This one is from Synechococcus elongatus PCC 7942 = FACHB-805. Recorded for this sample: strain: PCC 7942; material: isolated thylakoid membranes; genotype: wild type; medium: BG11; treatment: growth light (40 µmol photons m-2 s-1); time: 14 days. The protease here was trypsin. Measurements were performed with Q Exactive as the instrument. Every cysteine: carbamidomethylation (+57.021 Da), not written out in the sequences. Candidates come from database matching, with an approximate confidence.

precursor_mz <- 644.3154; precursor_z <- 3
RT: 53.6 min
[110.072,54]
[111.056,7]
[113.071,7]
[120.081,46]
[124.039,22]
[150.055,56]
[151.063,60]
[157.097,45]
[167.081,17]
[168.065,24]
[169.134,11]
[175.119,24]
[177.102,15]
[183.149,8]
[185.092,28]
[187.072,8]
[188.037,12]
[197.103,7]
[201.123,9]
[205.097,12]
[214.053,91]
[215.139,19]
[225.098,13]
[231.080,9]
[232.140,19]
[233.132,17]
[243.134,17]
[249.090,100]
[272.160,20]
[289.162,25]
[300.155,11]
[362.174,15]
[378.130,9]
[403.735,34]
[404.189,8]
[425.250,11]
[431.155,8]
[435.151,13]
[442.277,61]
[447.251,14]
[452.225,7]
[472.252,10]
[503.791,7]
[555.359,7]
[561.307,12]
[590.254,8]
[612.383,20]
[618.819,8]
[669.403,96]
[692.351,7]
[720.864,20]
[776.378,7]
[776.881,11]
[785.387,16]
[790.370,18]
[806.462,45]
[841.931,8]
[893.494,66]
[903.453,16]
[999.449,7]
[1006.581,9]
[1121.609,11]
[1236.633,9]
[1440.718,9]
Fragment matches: 249.090 = b2; 669.403 = y7; 893.494 = y9; 442.277 = y4; 110.072 = immonium H; 120.081 = immonium F; 806.462 = y8; 403.735 = y8++; 185.092 = b2-CH4SO; 175.119 = y1; 612.383 = y6; 720.864 = y14++; 232.140 = y2; 215.139 = int(IE-CO); 243.134 = int(IE); 785.387 = y15++; 177.102 = int(GF-CO); 362.174 = b3; 447.251 = y9++; 225.098 = int(SH); 435.151 = int(GFDD); 561.307 = y11++; 205.097 = int(GF); 300.155 = int(IEG); 776.881 = y15-H2O++ isotope; 425.250 = y4-NH3; 1121.609 = y11; 201.123 = int(IS); 1440.718 = y14; 378.130 = int(FDD); 1006.581 = y10; 1236.633 = y12; 231.080 = b2-H2O; 618.819 = y12++; 187.072 = int(EG); 841.931 = y16++; 692.351 = y13++; 503.791 = y10++; 197.103 = int(SH-CO); 555.359 = y5; 776.378 = y15-H2O++
Ranking:
* TM(ox)IEGFDDISHGGLPIGR - 99%
Chemical formula: C83H131N23O28S
Matched intensity: 65%
Cleavages seen: 15 of 17
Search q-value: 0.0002
Source protein: Circadian clock oscillator protein KaiC (kaiC, Q79PF4)
Species: Synechococcus elongatus
Observed mass: 1929.924 Da
Probably co-isolated: SAIILSLADDNR, 2+, precursor 644.35. Ions: 272.160 = b3; 289.162 = y2; 404.189 = y3; 590.254 = y5; 790.370 = y7; 903.453 = y8